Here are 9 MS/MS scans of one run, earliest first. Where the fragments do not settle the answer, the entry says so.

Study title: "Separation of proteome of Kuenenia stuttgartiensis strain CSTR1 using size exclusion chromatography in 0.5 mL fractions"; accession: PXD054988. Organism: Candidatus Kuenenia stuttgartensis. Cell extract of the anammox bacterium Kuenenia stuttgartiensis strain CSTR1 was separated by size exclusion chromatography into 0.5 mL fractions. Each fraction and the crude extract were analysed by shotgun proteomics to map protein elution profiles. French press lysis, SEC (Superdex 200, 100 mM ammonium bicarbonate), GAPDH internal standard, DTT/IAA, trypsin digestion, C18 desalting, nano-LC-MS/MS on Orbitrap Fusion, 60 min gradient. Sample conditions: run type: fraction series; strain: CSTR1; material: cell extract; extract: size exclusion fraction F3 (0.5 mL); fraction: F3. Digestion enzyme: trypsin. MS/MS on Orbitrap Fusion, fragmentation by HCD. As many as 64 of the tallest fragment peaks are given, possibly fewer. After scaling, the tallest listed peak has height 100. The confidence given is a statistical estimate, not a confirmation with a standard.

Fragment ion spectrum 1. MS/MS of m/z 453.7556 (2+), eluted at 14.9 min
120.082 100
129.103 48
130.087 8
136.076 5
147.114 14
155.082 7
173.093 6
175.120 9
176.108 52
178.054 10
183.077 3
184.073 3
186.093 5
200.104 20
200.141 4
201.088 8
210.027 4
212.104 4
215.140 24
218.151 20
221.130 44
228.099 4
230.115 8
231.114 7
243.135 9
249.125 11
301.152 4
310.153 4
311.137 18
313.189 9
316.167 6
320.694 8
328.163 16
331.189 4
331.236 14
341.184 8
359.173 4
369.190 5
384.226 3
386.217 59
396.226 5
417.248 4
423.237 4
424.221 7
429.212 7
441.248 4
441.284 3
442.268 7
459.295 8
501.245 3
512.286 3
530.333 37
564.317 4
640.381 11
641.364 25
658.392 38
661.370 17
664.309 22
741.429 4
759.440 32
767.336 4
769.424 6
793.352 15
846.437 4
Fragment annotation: 147.114 [y1], 218.151 [y2], 331.236 [y3], 459.295 [y4], 530.333 [y5], 658.392 [y6], 759.440 [y7], 249.125 [b2], 129.103 [y1-H2O], 130.087 [y1-NH3], 200.141 [y2-H2O], 441.284 [y4-H2O], 442.268 [y4-NH3], 641.364 [y6-NH3], 741.429 [y7-H2O], 231.114 [b2-H2O], 359.173 [b3-H2O], 221.130 [a2], 200.104 [internal QA], 212.104 [internal TQ-H2O], 230.115 [internal TQ], 301.152 [internal TQA], 313.189 [internal AQI], 328.163 [internal QAQ], 384.226 [internal AQIA], 429.212 [internal TQAQ], 441.248 [internal QAQI], 120.082 [F immonium]
Peptide: FTQAQIAK, 99%
Modifications: none; Precursor mass error: -0.5 ppm; Protein match: ATP synthase subunit alpha (atpA, Q1Q3H2)

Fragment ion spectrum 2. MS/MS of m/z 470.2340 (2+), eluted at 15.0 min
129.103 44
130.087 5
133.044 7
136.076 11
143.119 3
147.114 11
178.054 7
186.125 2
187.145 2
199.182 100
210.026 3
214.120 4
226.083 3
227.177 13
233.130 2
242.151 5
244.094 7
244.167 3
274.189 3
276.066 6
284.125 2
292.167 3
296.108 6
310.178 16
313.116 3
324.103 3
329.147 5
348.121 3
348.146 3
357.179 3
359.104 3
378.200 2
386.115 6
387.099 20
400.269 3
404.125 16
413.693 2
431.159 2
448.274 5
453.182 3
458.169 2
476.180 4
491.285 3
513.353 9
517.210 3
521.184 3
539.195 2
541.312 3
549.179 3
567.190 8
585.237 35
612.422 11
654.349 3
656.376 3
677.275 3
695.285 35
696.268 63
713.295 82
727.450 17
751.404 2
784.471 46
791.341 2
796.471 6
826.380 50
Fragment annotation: 147.114 [y1], 310.178 [y2], 585.237 [y4], 713.295 [y5], 826.380 [y6], 413.693 [y6 2+], 227.177 [b2], 129.103 [y1-H2O], 130.087 [y1-NH3], 292.167 [y2-H2O], 453.182 [y3-NH3], 695.285 [y5-H2O], 696.268 [y5-NH3], 348.146 [y5-H2O 2+], 199.182 [a2], 242.151 [internal IQ], 244.094 [internal QD], 276.066 [internal DC(cam)], 296.108 [internal C(cam)Y-CO], 324.103 [internal C(cam)Y], 357.179 [internal IQD], 404.125 [internal QDC(cam)], 517.210 [internal IQDC(cam)], 567.190 [internal QDC(cam)Y], 133.044 [C(cam) immonium], 136.076 [Y immonium]
Peptide: IIQDC(cam)YK, 85%
Modifications: carbamidomethylation on C5; Precursor mass error: +0.3 ppm; Protein match: DNA-directed RNA polymerase subunit beta' (rpoC, Q1Q127)

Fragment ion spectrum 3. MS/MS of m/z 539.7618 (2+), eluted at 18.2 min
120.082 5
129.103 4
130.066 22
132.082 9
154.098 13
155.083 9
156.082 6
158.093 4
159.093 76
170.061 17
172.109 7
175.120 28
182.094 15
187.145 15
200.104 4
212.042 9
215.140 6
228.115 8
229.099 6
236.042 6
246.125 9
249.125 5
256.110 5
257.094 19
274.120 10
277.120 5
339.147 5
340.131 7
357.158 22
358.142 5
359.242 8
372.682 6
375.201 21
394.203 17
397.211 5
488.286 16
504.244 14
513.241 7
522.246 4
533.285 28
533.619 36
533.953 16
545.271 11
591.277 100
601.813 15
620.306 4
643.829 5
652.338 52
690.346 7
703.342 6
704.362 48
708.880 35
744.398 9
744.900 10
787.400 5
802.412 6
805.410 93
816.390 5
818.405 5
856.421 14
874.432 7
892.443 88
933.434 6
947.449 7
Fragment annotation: 175.120 [y1], 703.342 [y6], 802.412 [y7], 277.120 [b2], 158.093 [y1-NH3], 249.125 [a2], 120.082 [F immonium]
Peptide: FEVAENDVR, 35%

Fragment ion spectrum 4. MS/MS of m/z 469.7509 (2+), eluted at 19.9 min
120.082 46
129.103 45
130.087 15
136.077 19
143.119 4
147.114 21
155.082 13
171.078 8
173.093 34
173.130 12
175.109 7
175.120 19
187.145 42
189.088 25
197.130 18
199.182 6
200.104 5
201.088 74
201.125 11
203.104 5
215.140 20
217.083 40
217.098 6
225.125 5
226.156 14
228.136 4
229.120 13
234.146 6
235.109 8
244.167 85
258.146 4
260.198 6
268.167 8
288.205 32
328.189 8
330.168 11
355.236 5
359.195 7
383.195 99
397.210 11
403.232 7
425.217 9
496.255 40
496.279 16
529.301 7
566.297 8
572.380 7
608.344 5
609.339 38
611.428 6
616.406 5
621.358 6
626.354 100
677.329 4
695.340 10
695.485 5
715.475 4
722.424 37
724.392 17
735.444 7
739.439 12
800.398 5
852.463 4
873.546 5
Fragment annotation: 175.120 [y1], 425.217 [y3], 496.255 [y4], 609.339 [y5], 722.424 [y6], 217.083 [b2], 330.168 [b3], 496.279 [b5-H2O], 189.088 [a2], 136.077 [Y immonium]
Peptide: SELLASYR, 85%
Modifications: none; Precursor mass error: +0.4 ppm

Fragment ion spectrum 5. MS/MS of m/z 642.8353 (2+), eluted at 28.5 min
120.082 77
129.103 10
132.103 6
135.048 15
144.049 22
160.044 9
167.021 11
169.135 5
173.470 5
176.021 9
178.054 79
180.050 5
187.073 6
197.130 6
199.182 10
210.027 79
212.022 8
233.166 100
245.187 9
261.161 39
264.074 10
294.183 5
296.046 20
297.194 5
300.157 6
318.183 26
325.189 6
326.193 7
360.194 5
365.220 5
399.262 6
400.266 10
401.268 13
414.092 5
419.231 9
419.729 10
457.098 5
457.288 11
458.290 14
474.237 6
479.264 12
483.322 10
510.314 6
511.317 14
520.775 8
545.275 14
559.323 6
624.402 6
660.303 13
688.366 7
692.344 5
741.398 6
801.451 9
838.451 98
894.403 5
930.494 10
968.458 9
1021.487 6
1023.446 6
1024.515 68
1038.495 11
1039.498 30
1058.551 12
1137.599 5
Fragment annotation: 365.220 [y3], 1024.515 [y9], 1137.599 [y10], 261.161 [b2], 318.183 [b3], 129.103 [y1-H2O], 233.166 [a2], 120.082 [F immonium]
Peptide: FLGITQEMFAK, 35%

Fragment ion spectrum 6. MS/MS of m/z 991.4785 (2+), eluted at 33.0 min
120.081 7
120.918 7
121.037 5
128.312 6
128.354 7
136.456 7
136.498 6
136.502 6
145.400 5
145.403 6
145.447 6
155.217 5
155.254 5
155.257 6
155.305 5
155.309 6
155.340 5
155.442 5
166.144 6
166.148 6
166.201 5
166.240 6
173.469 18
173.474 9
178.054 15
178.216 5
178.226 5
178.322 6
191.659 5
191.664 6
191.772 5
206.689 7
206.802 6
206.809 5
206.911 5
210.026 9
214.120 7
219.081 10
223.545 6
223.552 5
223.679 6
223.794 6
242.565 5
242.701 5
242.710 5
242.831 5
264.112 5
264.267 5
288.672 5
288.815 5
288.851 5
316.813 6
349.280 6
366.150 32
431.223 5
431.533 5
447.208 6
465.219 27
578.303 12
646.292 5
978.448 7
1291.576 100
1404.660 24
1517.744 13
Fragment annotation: 978.448 [y7], 1291.576 [y10], 646.292 [y10 2+], 1404.660 [y11], 1517.744 [y12], 219.081 [b2], 366.150 [b3], 465.219 [b4], 578.303 [b5], 447.208 [b4-H2O], 120.081 [F immonium]
Peptide: SMFVILPSEWYENNPR, 90%
Modifications: none; Precursor mass error: +1.0 ppm; Protein match: Putative lipopolysaccharide N-acetylglucosaminyltransferase (KsCSTR_35020, Q1Q6V4)

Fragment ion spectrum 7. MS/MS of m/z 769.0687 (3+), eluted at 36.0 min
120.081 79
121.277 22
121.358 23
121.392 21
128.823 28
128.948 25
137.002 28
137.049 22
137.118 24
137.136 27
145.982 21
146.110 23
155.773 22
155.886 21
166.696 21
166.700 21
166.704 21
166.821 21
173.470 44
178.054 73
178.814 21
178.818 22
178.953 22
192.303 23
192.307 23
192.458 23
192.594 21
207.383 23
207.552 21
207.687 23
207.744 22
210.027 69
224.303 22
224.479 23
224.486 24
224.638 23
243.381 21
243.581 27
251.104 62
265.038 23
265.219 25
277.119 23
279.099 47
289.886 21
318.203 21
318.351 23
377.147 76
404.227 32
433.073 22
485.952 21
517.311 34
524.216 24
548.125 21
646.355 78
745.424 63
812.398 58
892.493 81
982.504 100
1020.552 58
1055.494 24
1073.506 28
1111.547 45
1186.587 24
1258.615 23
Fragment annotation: 404.227 [y4], 517.311 [y5], 646.355 [y6], 745.424 [y7], 892.493 [y8], 1020.552 [y9], 1073.506 [b10], 1186.587 [b11], 1055.494 [b10-H2O], 120.081 [F immonium]
Peptide: LLEGVESESELVQFVELSAAR, 90%
Modifications: none; Precursor mass error: -0.3 ppm

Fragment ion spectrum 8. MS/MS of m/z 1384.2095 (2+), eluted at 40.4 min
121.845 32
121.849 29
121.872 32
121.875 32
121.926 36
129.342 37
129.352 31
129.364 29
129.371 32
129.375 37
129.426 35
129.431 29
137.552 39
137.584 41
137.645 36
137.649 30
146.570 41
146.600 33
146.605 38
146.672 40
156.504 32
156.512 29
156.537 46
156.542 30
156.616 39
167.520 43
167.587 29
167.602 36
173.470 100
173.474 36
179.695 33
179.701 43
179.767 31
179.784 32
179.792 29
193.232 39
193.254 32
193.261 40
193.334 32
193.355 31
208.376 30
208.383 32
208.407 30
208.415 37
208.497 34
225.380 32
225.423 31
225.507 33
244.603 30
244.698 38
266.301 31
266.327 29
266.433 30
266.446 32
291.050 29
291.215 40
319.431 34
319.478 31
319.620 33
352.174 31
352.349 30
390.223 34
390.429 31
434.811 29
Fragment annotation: none
Peptide: unidentified

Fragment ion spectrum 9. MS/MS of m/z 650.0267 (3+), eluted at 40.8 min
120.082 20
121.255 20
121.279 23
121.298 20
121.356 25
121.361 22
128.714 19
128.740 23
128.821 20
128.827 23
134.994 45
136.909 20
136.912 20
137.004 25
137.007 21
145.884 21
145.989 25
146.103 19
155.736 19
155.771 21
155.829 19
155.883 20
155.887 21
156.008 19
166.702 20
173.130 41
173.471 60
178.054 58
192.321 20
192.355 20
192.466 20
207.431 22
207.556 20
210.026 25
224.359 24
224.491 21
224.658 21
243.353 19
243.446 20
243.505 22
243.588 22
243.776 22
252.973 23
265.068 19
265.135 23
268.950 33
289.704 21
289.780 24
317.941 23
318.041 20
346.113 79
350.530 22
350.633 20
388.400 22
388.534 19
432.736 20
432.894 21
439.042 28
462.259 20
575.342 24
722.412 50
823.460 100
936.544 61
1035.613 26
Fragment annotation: 462.259 [y4], 575.342 [y5], 722.412 [y6], 823.460 [y7], 936.544 [y8], 1035.613 [y9], 173.130 [a2], 120.082 [F immonium]
Peptide: TVDNVIDGVVITFIDVTK, 90%
Modifications: none; Precursor mass error: +0.9 ppm